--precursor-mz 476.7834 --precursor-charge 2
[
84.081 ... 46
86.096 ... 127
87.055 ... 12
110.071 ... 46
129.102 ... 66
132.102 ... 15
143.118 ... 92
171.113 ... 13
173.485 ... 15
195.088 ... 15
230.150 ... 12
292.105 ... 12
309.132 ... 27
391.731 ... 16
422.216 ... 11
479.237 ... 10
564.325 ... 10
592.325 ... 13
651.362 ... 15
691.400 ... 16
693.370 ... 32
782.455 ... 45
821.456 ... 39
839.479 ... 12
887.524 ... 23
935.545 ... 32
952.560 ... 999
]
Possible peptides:
1) GLNGHLTKL (0.99)
PTMs: none
Elemental formula: C42H73N13O12
Monoisotopic mass: 951.5502 Da
Error: +2.2 ppm
Protein: Anaphase-promoting complex subunit 1 (ANAPC1, Q9H1A4)
Neutral mass: 951.552 Da
Residues the ladder does not order: G1-L2, N3-H5
Peak assignments:
132.102: y1
782.455: y7
391.731: y7++
171.113: b2
479.237: b5
592.325: b6
693.370: b7
821.456: b8
143.118: a2
564.325: a6
952.560: prec
309.132: internal NGH
422.216: internal LNGH
84.081: imm K-NH3
86.096: imm L/I
87.055: imm N
110.071: imm H

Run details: Origin (species): Homo sapiens. Conditions of this sample: run type: fraction series; strain: SK-N-MC expressing HLA-A*02:01; material: cells; health: Ewing sarcoma; treatment: untreated; extract: HLA class I peptides (bb7.2 immunoprecipitation); fraction: 7. Undigested sample; no protease applied. Recorded on Orbitrap Fusion.